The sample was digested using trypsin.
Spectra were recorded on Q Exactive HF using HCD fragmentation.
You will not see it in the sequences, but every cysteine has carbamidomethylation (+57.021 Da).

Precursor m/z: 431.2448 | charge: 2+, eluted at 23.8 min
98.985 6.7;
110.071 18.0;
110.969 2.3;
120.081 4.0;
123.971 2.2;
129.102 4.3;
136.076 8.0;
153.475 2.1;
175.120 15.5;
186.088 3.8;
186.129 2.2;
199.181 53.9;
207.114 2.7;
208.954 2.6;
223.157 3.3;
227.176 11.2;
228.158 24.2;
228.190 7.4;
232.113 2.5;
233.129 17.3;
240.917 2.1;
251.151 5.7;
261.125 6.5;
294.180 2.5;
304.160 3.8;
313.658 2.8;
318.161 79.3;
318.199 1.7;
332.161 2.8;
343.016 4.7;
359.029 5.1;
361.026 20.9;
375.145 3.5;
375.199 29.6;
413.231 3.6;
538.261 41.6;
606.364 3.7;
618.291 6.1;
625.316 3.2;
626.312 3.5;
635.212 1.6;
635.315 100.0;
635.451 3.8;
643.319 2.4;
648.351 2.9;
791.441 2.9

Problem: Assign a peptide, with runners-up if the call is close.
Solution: LLPYAER
Estimated probability: 0.98

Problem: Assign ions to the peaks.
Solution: 175.120 y1 | 304.160 y2 | 375.199 y3 | 538.261 y4 | 635.315 y5 | 318.161 y5(2+) | 227.176 b2 | 261.125 y4-17(2+) | 618.291 y5-17 | 199.181 a2 | 332.161 int(PYA) | 136.076 imm Y